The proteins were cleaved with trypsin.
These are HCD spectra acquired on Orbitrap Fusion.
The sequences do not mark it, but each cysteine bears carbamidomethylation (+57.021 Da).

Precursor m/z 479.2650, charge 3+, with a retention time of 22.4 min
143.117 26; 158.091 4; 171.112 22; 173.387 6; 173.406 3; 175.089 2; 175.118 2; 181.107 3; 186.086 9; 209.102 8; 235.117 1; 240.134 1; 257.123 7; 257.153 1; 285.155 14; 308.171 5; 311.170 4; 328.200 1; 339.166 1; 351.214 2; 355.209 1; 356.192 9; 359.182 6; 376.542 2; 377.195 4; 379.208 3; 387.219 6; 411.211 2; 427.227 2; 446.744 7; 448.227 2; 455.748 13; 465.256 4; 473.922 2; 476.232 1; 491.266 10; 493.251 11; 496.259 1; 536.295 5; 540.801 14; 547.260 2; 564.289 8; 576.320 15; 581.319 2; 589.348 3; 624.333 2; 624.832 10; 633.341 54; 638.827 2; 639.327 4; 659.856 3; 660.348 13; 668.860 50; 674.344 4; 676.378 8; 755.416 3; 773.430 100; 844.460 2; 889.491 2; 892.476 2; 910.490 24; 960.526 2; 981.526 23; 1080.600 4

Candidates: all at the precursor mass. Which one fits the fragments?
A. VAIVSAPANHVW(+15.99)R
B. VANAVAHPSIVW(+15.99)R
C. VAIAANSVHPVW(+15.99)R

B

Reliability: fairly confident, 90%
Annotated peaks: 773.430 is y6, 633.341 is y11^2+, 668.860 is y12^2+, 143.117 is a2, 910.490 is y7, 981.526 is y8, 171.112 is b2, 576.320 is y10^2+, 285.155 is b3, 540.801 is y9^2+, 455.748 is y7^2+, 660.348 is y12-NH3^2+, 624.832 is y11-NH3^2+, 491.266 is y8^2+, 186.086 is AN internal, 356.192 is b4, 676.378 is y5, 209.102 is AH internal, 446.744 is y7-H2O^2+, 257.123 is ANA internal, 387.219 is y6^2+, 359.182 is y2-H2O, 308.171 is VAH internal, 1080.600 is y9, 377.195 is y2, 158.091 is y1-NH3, 659.856 is y12-H2O^2+, 755.416 is y6-H2O, 181.107 is AH-CO internal, 589.348 is y4, 379.208 is AVAH internal, 624.333 is y11-H2O^2+, 960.526 is b10, 892.476 is y7-H2O, 175.118 is y1, 235.117 is HP internal, 339.166 is b4-NH3, 328.200 is a4